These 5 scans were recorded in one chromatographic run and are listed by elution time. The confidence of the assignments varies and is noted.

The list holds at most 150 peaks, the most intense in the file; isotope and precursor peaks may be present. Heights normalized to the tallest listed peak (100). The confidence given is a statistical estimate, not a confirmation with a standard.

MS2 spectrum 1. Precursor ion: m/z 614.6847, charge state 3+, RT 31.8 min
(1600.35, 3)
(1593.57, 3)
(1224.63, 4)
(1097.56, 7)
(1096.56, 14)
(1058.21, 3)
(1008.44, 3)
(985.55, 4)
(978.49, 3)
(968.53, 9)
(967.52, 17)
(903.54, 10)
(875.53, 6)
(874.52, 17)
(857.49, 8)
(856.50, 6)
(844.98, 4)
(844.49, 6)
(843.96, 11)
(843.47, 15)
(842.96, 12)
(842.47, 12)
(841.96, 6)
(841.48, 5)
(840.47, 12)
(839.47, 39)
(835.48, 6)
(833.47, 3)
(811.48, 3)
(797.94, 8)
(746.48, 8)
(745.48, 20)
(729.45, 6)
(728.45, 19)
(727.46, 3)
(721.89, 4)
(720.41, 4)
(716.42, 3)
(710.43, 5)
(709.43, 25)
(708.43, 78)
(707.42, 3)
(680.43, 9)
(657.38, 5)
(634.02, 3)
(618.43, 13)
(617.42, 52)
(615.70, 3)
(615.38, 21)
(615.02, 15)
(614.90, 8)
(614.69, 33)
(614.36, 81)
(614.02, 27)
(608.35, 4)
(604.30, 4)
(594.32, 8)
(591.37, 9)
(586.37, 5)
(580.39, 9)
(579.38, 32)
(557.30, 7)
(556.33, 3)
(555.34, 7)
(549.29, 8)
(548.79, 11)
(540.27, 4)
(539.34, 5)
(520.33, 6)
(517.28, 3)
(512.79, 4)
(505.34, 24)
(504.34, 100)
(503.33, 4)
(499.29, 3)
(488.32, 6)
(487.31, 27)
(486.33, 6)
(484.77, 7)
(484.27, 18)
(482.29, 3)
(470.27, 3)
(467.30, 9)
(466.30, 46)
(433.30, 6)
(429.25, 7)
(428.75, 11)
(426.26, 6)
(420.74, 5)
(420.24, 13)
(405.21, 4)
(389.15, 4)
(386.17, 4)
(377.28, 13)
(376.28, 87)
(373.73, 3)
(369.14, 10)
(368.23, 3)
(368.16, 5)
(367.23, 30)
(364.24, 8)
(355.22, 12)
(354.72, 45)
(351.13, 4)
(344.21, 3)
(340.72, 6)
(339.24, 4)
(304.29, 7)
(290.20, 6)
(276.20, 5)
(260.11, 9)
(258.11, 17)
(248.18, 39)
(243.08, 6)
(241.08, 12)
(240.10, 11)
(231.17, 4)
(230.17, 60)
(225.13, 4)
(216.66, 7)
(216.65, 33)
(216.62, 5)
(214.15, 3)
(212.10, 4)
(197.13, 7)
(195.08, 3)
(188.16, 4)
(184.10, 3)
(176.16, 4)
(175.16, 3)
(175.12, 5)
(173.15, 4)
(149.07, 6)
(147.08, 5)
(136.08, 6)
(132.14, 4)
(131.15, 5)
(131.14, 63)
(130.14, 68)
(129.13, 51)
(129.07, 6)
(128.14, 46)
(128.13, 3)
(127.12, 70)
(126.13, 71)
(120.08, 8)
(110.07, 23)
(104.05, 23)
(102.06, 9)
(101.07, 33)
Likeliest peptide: [+229.1629]-HVLEMQEQLQK[+229.1629] as its M+1 isotope, high, 99%
Mods: a TMT 6/10/11-plex tag on the N-terminus and a TMT 6/10/11-plex tag on K11
Formula: C75[13C]8H139N19[15N]2O23S
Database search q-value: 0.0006
Observed mass: 1841.032 Da (M+1 peak)
Order taken from the database: none
Peak identities: 101.07 is Q immonium; 102.06 is E immonium; 104.05 is M immonium; 110.07 is H immonium; 126.13 is tag reporter; 127.12 is tag reporter; 128.13 is tag reporter; 128.14 is tag reporter; 129.13 is tag reporter; 130.14 is tag reporter; 131.14 is tag reporter; 131.15 is tag reporter; 132.14 is tag reporter M+1; 230.17 is whole tag; 231.17 is whole tag M+1; 240.10 is internal QE-H2O; 258.11 is internal QE; 260.11 is internal MQ; 290.20 is b(3)^2; 339.24 is a(1); 354.72 is b(4)^2; 355.22 is b(4)^2 M+1; 367.23 is b(1); 368.16 is internal QEQ-H2O; 368.23 is b(1) M+1; 376.28 is y(1); 377.28 is y(1) M+1; 386.17 is internal QEQ; 389.15 is internal EMQ; 420.24 is b(5)^2; 420.74 is b(5)^2 M+1; 466.30 is b(2); 467.30 is b(2) M+1; 484.27 is b(6)^2; 484.77 is b(6)^2 M+1; 487.31 is y(2)-NH3; 488.32 is y(2)-NH3 M+1; 504.34 is y(2); 505.34 is y(2) M+1; 540.27 is b(7)-NH3^2; 548.79 is b(7)^2; 549.29 is b(7)^2 M+1; 579.38 is b(3); 580.39 is b(3) M+1; 604.30 is b(8)-NH3^2; 608.35 is prec-H2O^3; 617.42 is y(3); 618.43 is y(3) M+1; 680.43 is a(4); 708.43 is b(4); 709.43 is b(4) M+1; 710.43 is b(4) M+2; 727.46 is y(4)-H2O; 728.45 is y(4)-NH3; 729.45 is y(4)-NH3 M+1; 745.48 is y(4); 746.48 is y(4) M+1; 811.48 is a(5); 839.47 is b(5); 840.47 is b(5) M+1; 841.48 is b(5) M+2; 857.49 is y(5)-NH3; 874.52 is y(5); 875.53 is y(5) M+1; 967.52 is b(6); 968.53 is b(6) M+1; 985.55 is y(6)-NH3; 1096.56 is b(7); 1097.56 is b(7) M+1; 1224.63 is b(8)

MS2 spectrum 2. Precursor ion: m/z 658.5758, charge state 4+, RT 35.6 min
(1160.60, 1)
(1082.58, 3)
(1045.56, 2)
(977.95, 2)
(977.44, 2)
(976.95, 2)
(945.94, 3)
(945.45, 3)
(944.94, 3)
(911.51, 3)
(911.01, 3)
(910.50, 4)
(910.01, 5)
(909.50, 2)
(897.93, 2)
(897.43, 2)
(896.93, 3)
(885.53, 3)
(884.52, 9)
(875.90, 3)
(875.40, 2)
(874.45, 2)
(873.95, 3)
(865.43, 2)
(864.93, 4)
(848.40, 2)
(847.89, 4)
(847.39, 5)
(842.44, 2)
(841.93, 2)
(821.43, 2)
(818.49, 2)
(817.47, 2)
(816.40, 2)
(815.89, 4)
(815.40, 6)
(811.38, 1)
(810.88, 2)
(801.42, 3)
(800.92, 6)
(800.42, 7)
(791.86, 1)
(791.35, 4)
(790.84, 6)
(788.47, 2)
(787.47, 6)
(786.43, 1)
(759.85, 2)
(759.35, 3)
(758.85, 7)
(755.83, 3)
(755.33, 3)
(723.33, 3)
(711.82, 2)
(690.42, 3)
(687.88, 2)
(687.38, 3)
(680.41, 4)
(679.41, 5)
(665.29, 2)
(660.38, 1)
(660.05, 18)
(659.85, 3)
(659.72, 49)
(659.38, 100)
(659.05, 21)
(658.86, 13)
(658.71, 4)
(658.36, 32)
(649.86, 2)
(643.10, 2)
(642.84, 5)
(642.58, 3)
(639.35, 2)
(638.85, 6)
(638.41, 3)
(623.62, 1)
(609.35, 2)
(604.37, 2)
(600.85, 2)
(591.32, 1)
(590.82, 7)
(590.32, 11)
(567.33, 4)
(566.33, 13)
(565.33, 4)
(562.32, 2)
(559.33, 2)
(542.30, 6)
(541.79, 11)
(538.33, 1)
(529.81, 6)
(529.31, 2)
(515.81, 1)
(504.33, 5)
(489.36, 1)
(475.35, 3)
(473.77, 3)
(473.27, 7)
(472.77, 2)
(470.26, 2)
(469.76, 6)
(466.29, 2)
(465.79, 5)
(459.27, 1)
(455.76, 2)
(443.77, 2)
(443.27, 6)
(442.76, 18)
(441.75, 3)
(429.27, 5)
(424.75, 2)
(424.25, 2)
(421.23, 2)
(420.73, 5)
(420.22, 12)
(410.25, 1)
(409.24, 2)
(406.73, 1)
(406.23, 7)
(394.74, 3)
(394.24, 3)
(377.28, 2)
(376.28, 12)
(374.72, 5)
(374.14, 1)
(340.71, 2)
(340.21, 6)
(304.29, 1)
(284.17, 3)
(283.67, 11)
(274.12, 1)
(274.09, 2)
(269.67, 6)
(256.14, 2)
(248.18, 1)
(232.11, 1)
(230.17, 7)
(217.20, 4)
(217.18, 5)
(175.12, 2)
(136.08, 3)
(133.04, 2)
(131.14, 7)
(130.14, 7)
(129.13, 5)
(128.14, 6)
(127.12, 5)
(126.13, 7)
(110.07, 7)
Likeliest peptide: [+229.1629]-QAHLC[+57.0215]VLASNC[+57.0215]DEPM[+15.9949]YVK[+229.1629] with a sodium ion in place of a proton (+21.982 Da) (unlocalised), fairly high, 85% or [+229.1629]-QAHLC[+57.0215]VLASNC[+57.0215]DEP[+15.9949]MYVK[+229.1629] and a sodium ion in place of a proton (+21.982 Da), position not fixed by the fragments, very low, 5%
The doubt is over which residue is modified.
Observed mass: 2630.274 Da
Peak identities for the leading candidate: 110.07 is H immonium; 126.13 is tag reporter; 127.12 is tag reporter; 128.14 is tag reporter; 129.13 is tag reporter; 130.14 is tag reporter; 131.14 is tag reporter; 133.04 is C(cam) immonium; 136.08 is Y immonium; 230.17 is whole tag; 283.67 is b(3)^2; 284.17 is b(3)^2 M+1; 340.21 is b(4)^2; 340.71 is b(4)^2 M+1; 374.14 is internal EPM[+15.9949]; 376.28 is y(1); 377.28 is y(1) M+1; 420.22 is b(5)^2; 420.73 is b(5)^2 M+1; 421.23 is b(5)^2 M+2; 429.27 is b(2); 441.75 is y(5)^2; 469.76 is b(6)^2; 470.26 is b(6)^2 M+1; 475.35 is y(2); 538.33 is a(3); 566.33 is b(3); 567.33 is b(3) M+1; 638.41 is y(3); 679.41 is b(4); 680.41 is b(4) M+1; 711.82 is y(9)^2; 723.33 is y(10)-CH4SO^2; 755.33 is y(10)^2; 755.83 is y(10)^2 M+1; 758.85 is y(11)-CH4SO^2; 759.35 is y(11)-CH4SO^2 M+1; 759.85 is y(11)-CH4SO^2 M+2; 790.84 is y(11)^2; 791.35 is y(11)^2 M+1; 810.88 is b(12)^2; 811.38 is b(12)^2 M+1; 815.40 is y(12)-CH4SO^2; 815.89 is y(12)-CH4SO^2 M+1; 816.40 is y(12)-CH4SO^2 M+2; 821.43 is b(5)-H2O; 847.39 is y(12)^2; 847.89 is y(12)^2 M+1; 848.40 is y(12)^2 M+2; 864.93 is y(13)-CH4SO^2; 865.43 is y(13)-CH4SO^2 M+1; 875.40 is b(13)^2; 875.90 is b(13)^2 M+1; 896.93 is y(13)^2; 897.43 is y(13)^2 M+1; 897.93 is y(13)^2 M+2; 944.94 is y(14)-CH4SO^2; 945.45 is y(14)-CH4SO^2 M+1; 945.94 is y(14)-CH4SO^2 M+2; 976.95 is y(14)^2

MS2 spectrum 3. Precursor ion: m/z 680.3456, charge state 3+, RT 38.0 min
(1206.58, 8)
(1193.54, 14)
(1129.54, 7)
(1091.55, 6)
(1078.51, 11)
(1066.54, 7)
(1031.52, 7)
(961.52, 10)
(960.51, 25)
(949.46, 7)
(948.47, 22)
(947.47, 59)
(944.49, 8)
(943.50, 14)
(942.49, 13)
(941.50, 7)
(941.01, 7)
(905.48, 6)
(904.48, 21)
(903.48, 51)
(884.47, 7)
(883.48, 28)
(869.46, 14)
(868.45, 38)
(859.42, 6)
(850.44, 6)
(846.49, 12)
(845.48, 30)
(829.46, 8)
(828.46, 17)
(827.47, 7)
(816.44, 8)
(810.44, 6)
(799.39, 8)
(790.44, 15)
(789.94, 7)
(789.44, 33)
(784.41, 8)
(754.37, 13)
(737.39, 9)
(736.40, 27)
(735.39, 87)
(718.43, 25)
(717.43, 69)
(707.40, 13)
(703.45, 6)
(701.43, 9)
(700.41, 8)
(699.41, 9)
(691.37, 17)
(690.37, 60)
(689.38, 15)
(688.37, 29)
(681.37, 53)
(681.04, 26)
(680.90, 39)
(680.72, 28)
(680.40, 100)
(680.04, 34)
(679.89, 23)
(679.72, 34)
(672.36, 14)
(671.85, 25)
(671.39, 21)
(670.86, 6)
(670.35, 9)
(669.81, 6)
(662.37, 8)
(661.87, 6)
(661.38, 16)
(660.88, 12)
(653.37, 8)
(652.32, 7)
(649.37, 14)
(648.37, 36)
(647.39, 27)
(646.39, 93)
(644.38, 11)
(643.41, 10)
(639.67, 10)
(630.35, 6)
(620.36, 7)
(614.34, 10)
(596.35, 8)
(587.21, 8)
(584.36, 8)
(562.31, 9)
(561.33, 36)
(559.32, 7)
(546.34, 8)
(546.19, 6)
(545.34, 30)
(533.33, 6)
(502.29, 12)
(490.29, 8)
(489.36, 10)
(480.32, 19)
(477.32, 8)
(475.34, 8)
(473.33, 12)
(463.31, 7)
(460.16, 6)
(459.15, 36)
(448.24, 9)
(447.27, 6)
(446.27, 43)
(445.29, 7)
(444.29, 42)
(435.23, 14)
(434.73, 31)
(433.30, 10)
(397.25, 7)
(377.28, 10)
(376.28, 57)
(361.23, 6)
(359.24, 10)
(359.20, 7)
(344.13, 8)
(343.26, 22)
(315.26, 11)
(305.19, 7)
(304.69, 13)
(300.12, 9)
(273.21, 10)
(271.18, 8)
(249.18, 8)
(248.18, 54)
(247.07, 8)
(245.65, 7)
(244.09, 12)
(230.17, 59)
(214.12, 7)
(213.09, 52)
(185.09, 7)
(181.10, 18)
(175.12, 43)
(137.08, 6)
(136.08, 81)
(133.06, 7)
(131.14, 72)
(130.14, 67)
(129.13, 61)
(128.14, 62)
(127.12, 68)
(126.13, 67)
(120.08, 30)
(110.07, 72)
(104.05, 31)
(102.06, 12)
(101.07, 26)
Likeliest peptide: [+229.1629]-IM[+15.9949]ASSPDMDQATVSALR as its M+1 isotope, high, 99%
Mods: a TMT 6/10/11-plex tag on the N-terminus and oxidation on M2
Formula: C81[13C]4H145N22[15N]O30S2
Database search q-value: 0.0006
Protein's organism: Rattus norvegicus
Observed mass: 2038.015 Da (M+1 peak)
Order taken from the database: A15-L16
Peak identities: 101.07 is Q immonium; 104.05 is M immonium; 126.13 is tag reporter; 127.12 is tag reporter; 128.14 is tag reporter; 129.13 is tag reporter; 130.14 is tag reporter; 131.14 is tag reporter; 175.12 is y(1); 230.17 is whole tag; 271.18 is y(2)-NH3; 300.12 is internal SPD; 315.26 is a(1); 343.26 is b(1); 344.13 is internal PDM; 359.20 is internal ATVS; 359.24 is y(3); 446.27 is y(4); 459.15 is internal PDMD; 460.16 is internal PDMD M+1; 490.29 is b(2); 533.33 is a(3); 545.34 is y(5); 546.34 is y(5) M+1; 561.33 is b(3); 584.36 is b(4)-CH4SO; 587.21 is internal PDMDQ; 630.35 is b(4)-H2O; 646.39 is y(6); 647.39 is y(6) M+1; 648.37 is b(4); 649.37 is b(4) M+1; 652.32 is y(12)^2; 707.40 is a(5); 717.43 is y(7); 718.43 is y(7) M+1; 735.39 is b(5); 736.40 is b(5) M+1; 827.47 is y(8)-H2O; 828.46 is y(8)-NH3; 845.48 is y(8); 846.49 is y(8) M+1; 883.48 is b(7)-CH4SO; 884.47 is b(7)-CH4SO M+1; 942.49 is y(9)-H2O; 943.50 is y(9)-H2O M+1; 947.47 is b(7); 948.47 is b(7) M+1; 960.51 is y(9); 961.52 is y(9) M+1; 1078.51 is b(8); 1091.55 is y(10); 1129.54 is b(9)-CH4SO; 1193.54 is b(9); 1206.58 is y(11)

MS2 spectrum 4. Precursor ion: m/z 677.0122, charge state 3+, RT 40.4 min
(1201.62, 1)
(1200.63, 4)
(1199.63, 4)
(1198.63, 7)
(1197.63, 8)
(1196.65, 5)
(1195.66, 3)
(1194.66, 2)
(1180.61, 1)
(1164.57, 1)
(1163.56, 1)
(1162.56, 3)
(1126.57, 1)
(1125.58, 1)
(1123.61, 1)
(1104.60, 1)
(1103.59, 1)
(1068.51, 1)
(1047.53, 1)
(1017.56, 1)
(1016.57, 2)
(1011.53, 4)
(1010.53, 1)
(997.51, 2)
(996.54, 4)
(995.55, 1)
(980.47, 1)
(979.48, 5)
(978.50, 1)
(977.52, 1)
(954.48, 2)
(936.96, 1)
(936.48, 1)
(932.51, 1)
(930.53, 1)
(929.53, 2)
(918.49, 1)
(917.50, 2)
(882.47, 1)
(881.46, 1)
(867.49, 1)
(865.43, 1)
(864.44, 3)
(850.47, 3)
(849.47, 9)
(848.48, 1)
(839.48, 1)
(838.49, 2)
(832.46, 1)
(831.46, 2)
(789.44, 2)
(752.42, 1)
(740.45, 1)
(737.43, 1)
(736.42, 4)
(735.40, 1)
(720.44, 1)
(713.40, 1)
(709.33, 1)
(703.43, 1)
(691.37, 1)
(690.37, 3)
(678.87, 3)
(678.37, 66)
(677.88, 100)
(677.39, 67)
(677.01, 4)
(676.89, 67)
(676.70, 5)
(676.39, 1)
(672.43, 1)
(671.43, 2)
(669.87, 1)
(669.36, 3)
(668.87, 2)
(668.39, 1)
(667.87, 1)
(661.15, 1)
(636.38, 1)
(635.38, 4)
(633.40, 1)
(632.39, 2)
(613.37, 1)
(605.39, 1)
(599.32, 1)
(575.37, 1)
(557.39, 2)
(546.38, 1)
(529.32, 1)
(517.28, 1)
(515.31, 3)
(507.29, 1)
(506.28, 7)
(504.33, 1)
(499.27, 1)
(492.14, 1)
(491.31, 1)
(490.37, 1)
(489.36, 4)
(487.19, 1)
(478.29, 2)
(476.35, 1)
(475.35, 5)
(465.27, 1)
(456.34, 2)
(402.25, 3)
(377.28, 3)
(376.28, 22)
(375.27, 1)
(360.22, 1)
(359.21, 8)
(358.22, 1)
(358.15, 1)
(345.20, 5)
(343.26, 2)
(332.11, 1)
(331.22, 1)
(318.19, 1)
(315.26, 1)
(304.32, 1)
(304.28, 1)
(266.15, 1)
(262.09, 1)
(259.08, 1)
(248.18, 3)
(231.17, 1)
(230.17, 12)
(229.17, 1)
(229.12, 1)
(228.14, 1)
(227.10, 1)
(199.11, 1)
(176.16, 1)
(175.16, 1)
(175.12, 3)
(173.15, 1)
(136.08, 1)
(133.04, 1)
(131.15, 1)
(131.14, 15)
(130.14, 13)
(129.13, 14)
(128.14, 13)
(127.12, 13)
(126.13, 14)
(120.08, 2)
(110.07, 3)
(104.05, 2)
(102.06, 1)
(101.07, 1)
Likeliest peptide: [+229.1629]-ILTNC[+57.0215]TDDMTC[+57.0215]VK[+229.1629], high, 99%
Mods: a TMT 6/10/11-plex tag on the N-terminus, carbamidomethylation on C5, carbamidomethylation on C11 and a TMT 6/10/11-plex tag on K13
Formula: C78[13C]8H147N19[15N]2O28S3
Precursor mass error: +2.6 ppm
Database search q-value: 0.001
Protein's organism: Rattus norvegicus
Observed mass: 2028.015 Da
Order taken from the database: none
Peak identities: 104.05 is M immonium; 126.13 is tag reporter; 127.12 is tag reporter; 128.14 is tag reporter; 129.13 is tag reporter; 130.14 is tag reporter; 131.14 is tag reporter; 131.15 is tag reporter; 133.04 is C(cam) immonium; 230.17 is whole tag; 231.17 is whole tag M+1; 315.26 is a(1); 318.19 is y(3)^2; 332.11 is internal TDD; 343.26 is b(1); 376.28 is y(1); 377.28 is y(1) M+1; 456.34 is b(2); 475.35 is y(2); 492.14 is internal C[+57.0215]TDD; 557.39 is b(3); 635.38 is y(3); 636.38 is y(3) M+1; 671.43 is b(4); 672.43 is b(4) M+1; 677.01 is prec^3; 736.42 is y(4); 737.43 is y(4) M+1; 831.46 is b(5); 832.46 is b(5) M+1; 932.51 is b(6); 1047.53 is b(7); 1162.56 is b(8); 1163.56 is b(8) M+1; 1164.57 is b(8) M+2

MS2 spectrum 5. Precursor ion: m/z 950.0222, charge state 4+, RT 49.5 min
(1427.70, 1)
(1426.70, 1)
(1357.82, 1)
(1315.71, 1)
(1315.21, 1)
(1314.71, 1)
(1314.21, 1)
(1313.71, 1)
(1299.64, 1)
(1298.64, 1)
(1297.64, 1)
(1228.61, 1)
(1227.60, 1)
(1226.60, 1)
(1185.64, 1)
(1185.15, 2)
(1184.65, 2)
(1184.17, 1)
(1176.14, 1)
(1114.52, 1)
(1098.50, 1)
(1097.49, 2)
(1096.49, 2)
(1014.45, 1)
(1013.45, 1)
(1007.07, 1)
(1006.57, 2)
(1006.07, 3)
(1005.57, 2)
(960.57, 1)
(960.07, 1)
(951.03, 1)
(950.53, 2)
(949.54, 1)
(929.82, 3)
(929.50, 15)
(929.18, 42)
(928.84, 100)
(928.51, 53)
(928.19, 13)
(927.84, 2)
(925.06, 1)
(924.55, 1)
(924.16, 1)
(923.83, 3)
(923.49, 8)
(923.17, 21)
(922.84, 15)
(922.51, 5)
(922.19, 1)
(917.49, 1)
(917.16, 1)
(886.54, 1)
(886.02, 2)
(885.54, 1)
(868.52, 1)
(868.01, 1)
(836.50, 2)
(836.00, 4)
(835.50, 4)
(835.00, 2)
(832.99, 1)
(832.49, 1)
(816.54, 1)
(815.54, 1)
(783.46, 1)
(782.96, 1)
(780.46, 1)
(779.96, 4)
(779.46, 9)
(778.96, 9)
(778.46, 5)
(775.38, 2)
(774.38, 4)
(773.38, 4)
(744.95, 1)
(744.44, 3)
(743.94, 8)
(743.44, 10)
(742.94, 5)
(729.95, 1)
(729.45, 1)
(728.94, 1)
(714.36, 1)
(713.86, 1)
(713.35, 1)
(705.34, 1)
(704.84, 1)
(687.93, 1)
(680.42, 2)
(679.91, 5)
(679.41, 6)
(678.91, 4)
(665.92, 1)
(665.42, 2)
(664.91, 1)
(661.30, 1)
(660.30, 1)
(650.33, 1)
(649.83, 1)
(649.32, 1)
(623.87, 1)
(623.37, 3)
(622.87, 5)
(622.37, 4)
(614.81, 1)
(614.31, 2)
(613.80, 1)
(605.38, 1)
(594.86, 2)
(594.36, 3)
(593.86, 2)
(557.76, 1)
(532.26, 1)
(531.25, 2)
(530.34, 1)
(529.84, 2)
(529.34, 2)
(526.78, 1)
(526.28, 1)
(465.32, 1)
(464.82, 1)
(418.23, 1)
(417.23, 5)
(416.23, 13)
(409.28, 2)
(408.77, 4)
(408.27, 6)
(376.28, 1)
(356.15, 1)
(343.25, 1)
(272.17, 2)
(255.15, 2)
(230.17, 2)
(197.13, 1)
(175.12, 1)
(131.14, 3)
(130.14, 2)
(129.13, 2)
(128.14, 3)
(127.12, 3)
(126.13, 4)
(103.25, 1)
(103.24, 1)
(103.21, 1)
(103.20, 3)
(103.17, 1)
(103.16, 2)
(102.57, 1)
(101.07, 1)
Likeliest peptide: [+229.1629]-K[+229.1629]GPAPELQGVEVALAPEELELDPM[+15.9949]AMTQK[+229.1629] as its M+2 isotope, very low, 35% or [+229.1629]-K[+229.1629]GPAPELQGVEVALAPEELELDPMAM[+15.9949]TQK[+229.1629] as its M+2 isotope, very low, 25%
The doubt is over which residue is modified.
Observed mass: 3796.060 Da (M+2 peak)
Peak identities for the leading candidate: 101.07 is Q immonium; 126.13 is tag reporter; 127.12 is tag reporter; 128.14 is tag reporter; 129.13 is tag reporter; 130.14 is tag reporter; 131.14 is tag reporter; 230.17 is whole tag; 376.28 is y(1); 526.28 is y(7)^2; 526.78 is y(7)^2 M+1; 605.38 is y(3); 704.84 is y(10)^2; 705.34 is y(10)^2 M+1; 782.96 is b(11)^2; 783.46 is b(11)^2 M+1; 832.49 is b(12)^2; 832.99 is b(12)^2 M+1; 868.01 is b(13)^2; 868.52 is b(13)^2 M+1; 924.55 is b(14)^2; 925.06 is b(14)^2 M+1; 960.07 is b(15)^2; 960.57 is b(15)^2 M+1

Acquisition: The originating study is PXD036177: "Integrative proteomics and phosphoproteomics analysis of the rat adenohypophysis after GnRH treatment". This sample is of Rattus norvegicus origin. Experimental condition: material: adenohypophysis; multiplexed conditions: negative control and GnRH (gonadorelin) treated. Cleavage enzyme: trypsin. How were the spectra acquired? On Q Exactive HF, using HCD.